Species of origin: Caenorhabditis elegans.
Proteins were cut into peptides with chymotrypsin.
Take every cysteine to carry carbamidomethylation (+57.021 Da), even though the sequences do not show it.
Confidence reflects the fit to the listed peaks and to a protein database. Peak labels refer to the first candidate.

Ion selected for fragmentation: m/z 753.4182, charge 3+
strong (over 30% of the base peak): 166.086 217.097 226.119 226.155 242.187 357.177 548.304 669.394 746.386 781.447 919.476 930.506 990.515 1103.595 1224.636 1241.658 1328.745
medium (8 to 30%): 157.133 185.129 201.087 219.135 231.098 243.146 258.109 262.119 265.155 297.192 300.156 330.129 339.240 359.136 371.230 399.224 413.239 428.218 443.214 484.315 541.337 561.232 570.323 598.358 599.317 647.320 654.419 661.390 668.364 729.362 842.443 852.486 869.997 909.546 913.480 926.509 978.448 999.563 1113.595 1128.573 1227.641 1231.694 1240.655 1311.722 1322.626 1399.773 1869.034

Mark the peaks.
y2+ = 219.135; y5+ = 548.304; y6+ = 661.390; y8+ = 919.476; y9+ = 990.515; y10+ = 1103.595; y11+ = 1231.694; y12+ = 1328.745; y13+ = 1399.773; y18+ = 1869.034; b2+ = 262.119; b6+ = 647.320; b7+ = 746.386; b9+ = 930.506; y12-NH3+ = 1311.722; y18-NH3++ = 926.509; b7-NH3+ = 729.362; b8-NH3+ = 842.443; b9-NH3+ = 913.480; internal GAE = 258.109; internal APK = 297.192; internal AEV = 300.156; internal AEE = 330.129; internal PKL = 339.240; internal GAEV = 357.177; internal ELK = 371.230; internal AEVI = 413.239; internal LAEE = 443.214; internal PKLAEE = 668.364

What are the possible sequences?
FNKGAEVIAPKLAEELKSNSL
Certainty: firm

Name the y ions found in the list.
y2, y5, y6, y8, y9, y10, y11, y12, y13 and y18.

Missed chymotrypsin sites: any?
Missed cleavage count: 3; located after F1, L12 and L16.

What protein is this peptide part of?
Glutamate dehydrogenase (gdh-1, Q23621), residues 51 to 71.

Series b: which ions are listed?
b2, b6, b7 and b9.